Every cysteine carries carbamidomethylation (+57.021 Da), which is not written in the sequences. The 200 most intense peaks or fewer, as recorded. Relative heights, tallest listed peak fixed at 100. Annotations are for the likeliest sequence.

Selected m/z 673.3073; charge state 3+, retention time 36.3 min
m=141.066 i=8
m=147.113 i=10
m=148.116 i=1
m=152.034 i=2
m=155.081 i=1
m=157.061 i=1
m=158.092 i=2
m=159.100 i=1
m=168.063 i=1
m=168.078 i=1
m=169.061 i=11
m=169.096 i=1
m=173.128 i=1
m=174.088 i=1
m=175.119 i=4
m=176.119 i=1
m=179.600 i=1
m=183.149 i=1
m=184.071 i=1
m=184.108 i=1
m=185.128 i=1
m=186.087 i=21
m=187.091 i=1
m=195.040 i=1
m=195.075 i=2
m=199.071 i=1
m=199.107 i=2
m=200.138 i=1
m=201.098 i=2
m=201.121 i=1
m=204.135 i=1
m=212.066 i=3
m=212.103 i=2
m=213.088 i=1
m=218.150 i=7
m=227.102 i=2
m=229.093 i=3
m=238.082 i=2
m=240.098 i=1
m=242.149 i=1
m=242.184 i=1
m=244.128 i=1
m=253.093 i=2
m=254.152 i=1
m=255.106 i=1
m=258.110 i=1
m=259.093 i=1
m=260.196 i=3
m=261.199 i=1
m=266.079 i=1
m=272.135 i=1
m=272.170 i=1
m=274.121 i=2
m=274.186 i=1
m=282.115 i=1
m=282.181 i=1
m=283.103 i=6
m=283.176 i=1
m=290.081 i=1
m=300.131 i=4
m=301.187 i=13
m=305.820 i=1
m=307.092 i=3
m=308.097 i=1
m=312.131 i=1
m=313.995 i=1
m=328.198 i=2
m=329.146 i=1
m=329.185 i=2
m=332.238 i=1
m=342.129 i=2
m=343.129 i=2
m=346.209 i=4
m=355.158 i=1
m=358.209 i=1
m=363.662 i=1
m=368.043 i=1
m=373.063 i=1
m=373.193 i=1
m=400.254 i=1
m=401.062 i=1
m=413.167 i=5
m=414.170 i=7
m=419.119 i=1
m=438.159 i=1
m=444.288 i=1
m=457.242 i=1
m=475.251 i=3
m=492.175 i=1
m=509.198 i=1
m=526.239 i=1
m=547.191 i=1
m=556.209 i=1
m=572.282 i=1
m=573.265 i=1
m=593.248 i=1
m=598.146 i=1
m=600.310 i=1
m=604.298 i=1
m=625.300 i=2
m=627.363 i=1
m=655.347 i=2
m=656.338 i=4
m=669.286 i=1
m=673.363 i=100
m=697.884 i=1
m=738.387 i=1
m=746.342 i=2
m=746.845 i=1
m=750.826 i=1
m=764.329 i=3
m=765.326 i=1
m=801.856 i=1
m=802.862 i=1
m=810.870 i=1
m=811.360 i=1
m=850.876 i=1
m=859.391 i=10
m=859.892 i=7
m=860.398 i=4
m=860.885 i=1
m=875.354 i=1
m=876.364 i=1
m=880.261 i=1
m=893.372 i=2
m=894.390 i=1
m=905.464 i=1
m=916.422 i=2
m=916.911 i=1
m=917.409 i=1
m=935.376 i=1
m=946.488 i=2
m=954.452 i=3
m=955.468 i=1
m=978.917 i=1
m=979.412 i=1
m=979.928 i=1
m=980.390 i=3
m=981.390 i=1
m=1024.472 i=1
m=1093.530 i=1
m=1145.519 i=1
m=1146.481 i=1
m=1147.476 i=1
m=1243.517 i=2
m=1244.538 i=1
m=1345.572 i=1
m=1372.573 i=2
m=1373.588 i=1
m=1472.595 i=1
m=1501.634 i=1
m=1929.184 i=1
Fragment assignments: 147.113 = y(1) +K; 218.150 = y(2) +A; 346.209 = y(3) +Q; 475.251 = y(4) +E; 604.298 = y(5) +E; 764.329 = y(6) +C; 893.372 = y(7) +E; 980.390 = y(8) +S; 625.300 = y(10)^2 +RL; 746.342 = y(12)^2 +QN; 810.870 = y(13)^2 +E; 859.391 = y(14)^2 +P; 573.265 = y(14)^3; 916.422 = y(15)^2 +N; 186.087 = b(2) +AN; 300.131 = b(3) +N; 200.138 = y(2)-H2O; 201.121 = y(2)-NH3; 328.198 = y(3)-H2O; 329.185 = y(3)-NH3; 457.242 = y(4)-H2O; 875.354 = y(7)-H2O; 801.856 = y(13)-H2O^2; 850.876 = y(14)-NH3^2; 168.078 = b(2)-H2O; 169.061 = b(2)-NH3; 282.115 = b(3)-H2O; 283.103 = b(3)-NH3; 509.198 = b(5)-NH3; 158.092 = a(2); 272.135 = a(3); 184.108 = int. NP-CO; 199.107 = int. PE-CO; 201.098 = int. NN-CO; 212.103 = int. NP; 227.102 = int. PE; 229.093 = int. NN; 240.098 = int. EQ-H2O; 258.110 = int. EQ; 259.093 = int. EE; 290.081 = int. EC; 329.146 = int. EQA; 738.387 = int. PEQNRL; 148.116 = y(1) 13C; 187.091 = b(2) 13C; 746.845 = y(12)^2 13C; 765.326 = y(6) 13C; 859.892 = y(14)^2 13C; 860.398 = y(14)^2 13C2; 876.364 = y(7)-H2O 13C; 981.390 = y(8) 13C
Leading candidate: ANNPEQNRLSECEEQAK with an M+1 precursor (prob. 90%)
Modifications: only the fixed ones | Formula: C79H129N27O33S | From protein: Staphylococcal nuclease domain-containing protein 1 (SND1, Q7KZF4) | Position in protein: 141-157 | Organism: Homo sapiens | Order taken from the database: A1-N2, Q6-N7, R8-L9

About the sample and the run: The sample was taken from Homo sapiens. The sample: material: cell line; strain: HEYA8. The digestion used trypsin. Fragmented by HCD.